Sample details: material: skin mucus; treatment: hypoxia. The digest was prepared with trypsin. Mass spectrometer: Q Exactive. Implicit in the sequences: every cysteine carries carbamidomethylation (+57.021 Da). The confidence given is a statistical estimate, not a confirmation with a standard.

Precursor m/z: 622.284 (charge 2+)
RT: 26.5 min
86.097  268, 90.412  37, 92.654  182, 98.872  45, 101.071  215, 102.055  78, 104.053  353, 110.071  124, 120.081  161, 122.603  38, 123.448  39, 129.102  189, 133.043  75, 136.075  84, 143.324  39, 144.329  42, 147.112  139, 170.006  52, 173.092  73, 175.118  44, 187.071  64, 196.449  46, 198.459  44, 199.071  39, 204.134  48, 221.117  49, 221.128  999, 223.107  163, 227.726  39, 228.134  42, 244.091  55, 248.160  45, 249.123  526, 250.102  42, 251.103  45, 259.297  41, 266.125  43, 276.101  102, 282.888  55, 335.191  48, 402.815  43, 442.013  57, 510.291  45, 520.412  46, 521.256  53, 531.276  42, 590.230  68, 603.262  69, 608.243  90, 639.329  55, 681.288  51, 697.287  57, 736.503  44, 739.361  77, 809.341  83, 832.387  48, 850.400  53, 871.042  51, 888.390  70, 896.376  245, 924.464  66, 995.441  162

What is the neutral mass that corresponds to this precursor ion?
It is 1242.553 Da, since (m/z − 1.00728) × 2 gives that value.

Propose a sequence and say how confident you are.
TFVSGACDATSK
Confidence in the match: very high

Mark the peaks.
* 147.11 = y1
* 335.19 = y3
* 521.26 = y5
* 681.29 = y6
* 809.34 = y8
* 896.38 = y9
* 995.44 = y10
* 249.12 = b2
* 129.10 = y1-H2O
* 221.13 = a2
* 120.08 = imm. F
* 133.04 = imm. C(cam)

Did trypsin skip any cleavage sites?
No missed sites.

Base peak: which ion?
At m/z 221.128: a2, corresponding to the first 2 residues (TF), charge 1+, minus CO.

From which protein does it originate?
Guanine nucleotide binding protein (G protein), beta polypeptide 4b (GNB4, A0A671UT31), residues 248 to 259.